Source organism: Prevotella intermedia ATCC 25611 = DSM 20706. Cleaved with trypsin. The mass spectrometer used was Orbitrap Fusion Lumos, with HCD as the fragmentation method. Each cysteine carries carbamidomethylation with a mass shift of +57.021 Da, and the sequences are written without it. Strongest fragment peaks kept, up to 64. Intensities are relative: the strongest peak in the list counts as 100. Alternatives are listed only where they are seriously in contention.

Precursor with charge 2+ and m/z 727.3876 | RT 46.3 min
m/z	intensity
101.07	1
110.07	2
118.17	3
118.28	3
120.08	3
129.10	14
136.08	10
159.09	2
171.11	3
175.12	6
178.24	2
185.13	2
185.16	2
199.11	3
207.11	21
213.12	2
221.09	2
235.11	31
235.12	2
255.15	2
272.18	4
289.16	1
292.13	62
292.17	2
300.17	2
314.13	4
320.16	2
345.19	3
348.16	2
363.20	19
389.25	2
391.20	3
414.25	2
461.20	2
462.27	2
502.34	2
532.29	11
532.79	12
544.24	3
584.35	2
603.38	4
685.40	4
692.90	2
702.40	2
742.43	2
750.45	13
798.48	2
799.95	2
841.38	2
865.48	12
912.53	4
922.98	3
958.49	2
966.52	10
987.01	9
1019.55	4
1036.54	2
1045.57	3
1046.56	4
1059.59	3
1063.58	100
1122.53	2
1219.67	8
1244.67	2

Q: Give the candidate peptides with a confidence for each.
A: AYGVPTDFTITIR
ID confidence: 99%
Alternative assignments: nothing close

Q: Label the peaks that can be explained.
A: 120.08 imm. F, 136.08 imm. Y, 171.11 internal PT-CO, 175.12 y1, 199.11 internal PT, 207.11 a2, 221.09 internal YG, 235.11 b2, 292.13 b3, 314.13 internal PTD, 320.16 internal YGV, 363.20 a4, 389.25 y3, 391.20 b4, 461.20 internal PTDF, 502.34 y4, 532.29 y9++, 532.79 y9++ isotope, 603.38 y5, 750.45 y6, 865.48 y7, 966.52 y8, 1045.57 y9-H2O, 1046.56 y9-H2O isotope, 1063.58 y9, 1219.67 y11